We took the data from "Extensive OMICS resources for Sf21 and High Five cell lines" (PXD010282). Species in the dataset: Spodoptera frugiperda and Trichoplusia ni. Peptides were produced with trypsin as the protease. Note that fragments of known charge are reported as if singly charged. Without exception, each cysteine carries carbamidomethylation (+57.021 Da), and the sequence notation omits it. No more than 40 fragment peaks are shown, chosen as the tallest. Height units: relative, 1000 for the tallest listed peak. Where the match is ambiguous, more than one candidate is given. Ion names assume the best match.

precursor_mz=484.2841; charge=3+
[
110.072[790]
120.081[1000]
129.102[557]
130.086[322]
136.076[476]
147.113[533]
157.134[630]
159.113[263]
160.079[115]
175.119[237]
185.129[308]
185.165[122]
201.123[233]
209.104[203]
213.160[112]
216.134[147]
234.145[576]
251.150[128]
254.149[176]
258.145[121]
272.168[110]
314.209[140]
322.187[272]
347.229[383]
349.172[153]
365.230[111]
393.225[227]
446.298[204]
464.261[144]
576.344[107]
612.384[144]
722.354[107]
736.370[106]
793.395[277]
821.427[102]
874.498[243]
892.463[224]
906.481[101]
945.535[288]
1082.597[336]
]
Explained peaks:
y1 +K 147.113
y2 +S 234.145
y3 +L 347.229
y4 +V 446.298
y9 874.498
y10 +A 945.535
y11 +H 1082.597
b2 +LA 185.129
b10 906.481
y1-H2O 129.102
y1-NH3 130.086
y2-H2O 216.134
a2 157.134
int(VL-CO) 185.165
int(LS) 201.123
int(HA) 209.104
int(VL) 213.160
int(LH) 251.150
int(ALH) 322.187
int(AALH) 393.225
imm H 110.072
Matches:
  LAALHASGANVVLSK | 99%
PTMs: none
Monoisotopic mass: 1449.8304 Da
Precursor mass error: +0.1 ppm
Intensity explained: 62%
Order not fixed by the main ion series: L1-A2, A3-L4, S7-N10